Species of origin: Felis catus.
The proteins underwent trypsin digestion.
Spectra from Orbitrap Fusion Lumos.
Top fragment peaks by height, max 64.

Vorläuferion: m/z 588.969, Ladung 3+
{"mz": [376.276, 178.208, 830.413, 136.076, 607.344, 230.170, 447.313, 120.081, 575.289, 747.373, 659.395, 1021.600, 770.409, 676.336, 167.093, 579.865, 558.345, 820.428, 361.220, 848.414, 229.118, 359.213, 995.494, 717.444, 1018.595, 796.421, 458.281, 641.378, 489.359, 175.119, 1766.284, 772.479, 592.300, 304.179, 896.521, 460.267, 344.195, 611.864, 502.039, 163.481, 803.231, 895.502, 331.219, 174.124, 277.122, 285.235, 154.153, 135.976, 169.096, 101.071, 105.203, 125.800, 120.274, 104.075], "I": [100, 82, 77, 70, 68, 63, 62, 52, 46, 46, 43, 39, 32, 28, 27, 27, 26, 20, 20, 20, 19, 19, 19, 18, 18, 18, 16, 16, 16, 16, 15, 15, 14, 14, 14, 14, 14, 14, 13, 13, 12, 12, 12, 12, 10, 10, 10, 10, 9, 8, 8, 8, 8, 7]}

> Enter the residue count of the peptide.
It contains 11 residues.

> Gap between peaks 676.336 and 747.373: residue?
The peaks are 71.037 apart, matching alanine (A) with residue mass 71.037.

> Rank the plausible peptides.
#1 [TMT6plex]-TEDTATYFC[Carbamidomethyl]AK[TMT6plex] - strong
#2 [TMT6plex]-TEDTATFYC[Carbamidomethyl]AK[TMT6plex] - very weak
The order of two neighbouring residues is in doubt.

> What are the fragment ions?
376.28: y1, 830.41: b6-H2O, 136.08: imm(Y), 607.34: y3, 230.17: tag ion, 447.31: y2, 120.08: imm(F), 575.29: b3, 747.37: b5, 676.34: b4, 820.43: a6, 848.41: b6, 304.18: y3++, 331.22: b1

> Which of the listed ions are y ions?
y1, y2 and y3.

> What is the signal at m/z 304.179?
m/z: 304.179 | Ion: y3++ | Description: the last 3 residues (CAK), charge 2+

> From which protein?
IgH variable region (A0A291NGT9), residues 107 to 117.

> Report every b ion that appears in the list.
b1, b3, b4, b5 and b6.